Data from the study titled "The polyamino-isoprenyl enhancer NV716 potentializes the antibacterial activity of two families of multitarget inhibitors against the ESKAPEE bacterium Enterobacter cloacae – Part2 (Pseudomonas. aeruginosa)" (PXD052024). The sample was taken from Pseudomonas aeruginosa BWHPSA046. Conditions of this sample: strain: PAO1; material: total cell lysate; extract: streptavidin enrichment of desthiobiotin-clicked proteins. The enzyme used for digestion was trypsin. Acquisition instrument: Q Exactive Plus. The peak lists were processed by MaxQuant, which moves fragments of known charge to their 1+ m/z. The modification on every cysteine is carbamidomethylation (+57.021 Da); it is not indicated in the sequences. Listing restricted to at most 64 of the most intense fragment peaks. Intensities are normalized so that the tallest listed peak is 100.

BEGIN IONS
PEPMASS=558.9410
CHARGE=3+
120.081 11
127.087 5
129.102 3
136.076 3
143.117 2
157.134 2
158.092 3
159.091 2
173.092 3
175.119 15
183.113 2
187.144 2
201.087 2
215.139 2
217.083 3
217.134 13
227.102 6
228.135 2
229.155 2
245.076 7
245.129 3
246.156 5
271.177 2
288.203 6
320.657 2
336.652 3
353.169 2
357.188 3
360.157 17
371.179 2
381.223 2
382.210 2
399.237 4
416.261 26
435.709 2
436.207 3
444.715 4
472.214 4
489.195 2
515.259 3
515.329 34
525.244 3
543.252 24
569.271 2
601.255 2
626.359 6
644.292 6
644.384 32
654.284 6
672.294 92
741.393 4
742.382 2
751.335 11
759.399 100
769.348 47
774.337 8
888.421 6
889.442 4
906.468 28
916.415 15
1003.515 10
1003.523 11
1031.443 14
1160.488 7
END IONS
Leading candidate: AERGEEPFDEVQLR [confident, 99%]
PTMs: none; Mass error: +0.2 ppm; Matched intensity: 84%; Bond coverage: 11 of 13; Protein: Arginine--tRNA ligase (argS, Q9HUC8); Location: 416-429; Protein's organism: Pseudomonas aeruginosa; Measured neutral mass: 1673.801 Da; Residues whose order the peaks leave open: A1-E2, G4-E5
Peak identities:
| m/z | ion |
|---|---|
| 120.08 | Imm-F |
| 158.09 | y1-NH3 |
| 173.09 | a2 |
| 175.12 | y1 |
| 201.09 | b2 |
| 217.08 | int(DE-CO) |
| 217.13 | int(PF-CO) |
| 227.10 | int(EP) |
| 228.14 | int(VQ) |
| 245.08 | int(DE) |
| 245.13 | int(PF) |
| 271.18 | y2-NH3 |
| 288.20 | y2 |
| 336.65 | b6++ |
| 357.19 | b3 |
| 360.16 | int(PFD) |
| 399.24 | y3-NH3 |
| 416.26 | y3 |
| 472.21 | int(ERGE) |
| 489.20 | int(EPFD) |
| 515.26 | a5 |
| 515.33 | y4 |
| 525.24 | b5-H2O |
| 543.25 | b5 |
| 626.36 | y5-H2O |
| 654.28 | b6-H2O |
| 672.29 | b6 |
| 741.39 | y6-H2O |
| 751.34 | b7-H2O |
| 759.40 | y6 |
| 769.35 | b7 |
| 888.42 | a8 |
| 889.44 | y7-NH3 |
| 906.47 | y7 |
| 916.42 | b8 |
| 1003.52 | y8 |
| 1031.44 | b9 |
| 1160.49 | b10 |